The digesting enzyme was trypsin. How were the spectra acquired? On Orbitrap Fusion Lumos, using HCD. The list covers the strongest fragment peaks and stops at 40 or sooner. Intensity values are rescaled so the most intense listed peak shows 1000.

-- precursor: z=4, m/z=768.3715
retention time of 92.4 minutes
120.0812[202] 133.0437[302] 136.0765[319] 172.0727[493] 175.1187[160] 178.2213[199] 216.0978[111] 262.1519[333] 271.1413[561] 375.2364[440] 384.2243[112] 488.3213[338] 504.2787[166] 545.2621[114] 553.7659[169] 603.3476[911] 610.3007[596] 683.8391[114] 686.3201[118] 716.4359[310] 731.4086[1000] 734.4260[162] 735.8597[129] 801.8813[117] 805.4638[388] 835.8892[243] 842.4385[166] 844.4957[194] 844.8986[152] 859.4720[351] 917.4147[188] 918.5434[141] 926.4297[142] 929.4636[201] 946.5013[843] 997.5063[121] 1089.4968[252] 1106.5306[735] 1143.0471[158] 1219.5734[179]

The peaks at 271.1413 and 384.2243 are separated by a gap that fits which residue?
The gap amounts to 113.0830; the matching residue is leucine or isoleucine (L/I) at residue mass 113.0841.

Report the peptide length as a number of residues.
26 residues long.

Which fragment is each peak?
175.1187	y1 +R
262.1519	y2 +S
375.2364	y3 +L
488.3213	y4 +I
603.3476	y5 +D
731.4086	y6 +Q
859.4720	y7 +Q
946.5013	y8 +S
1106.5306	y9 +C[Carbamidomethyl]
553.7659	y9^2
610.3007	y10^2 +I
1143.0471	y19^2
172.0727	b2 +GN
271.1413	b3 +V
384.2243	b4 +L
686.3201	b12^2
735.8597	b13^2 +V
844.8986	b15^2 +MS
926.4297	b16^2 +Y
842.4385	y7-17
929.4636	y8-17
1089.4968	y9-17
545.2621	y9-17^2
835.8892	b15-18^2
917.4147	b16-18^2
216.0978	SQ internal
133.0437	C(cam) immonium
136.0765	Y immonium

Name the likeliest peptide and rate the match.
GNVLEC[Carbamidomethyl]LQDGERVMSYIC[Carbamidomethyl]SQQDILSR, 0.99

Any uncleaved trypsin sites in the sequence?
The peptide has 1, after R12.

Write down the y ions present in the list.
y1, y2, y3, y4, y5, y6, y7, y8, y9, y10 and y19.

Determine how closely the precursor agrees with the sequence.
From the calculated m/z, 768.3652, an error of +8.2 ppm follows.

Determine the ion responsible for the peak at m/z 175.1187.
The identity of the m/z 175.1187 peak is y1: the last residue (R), charge 1+.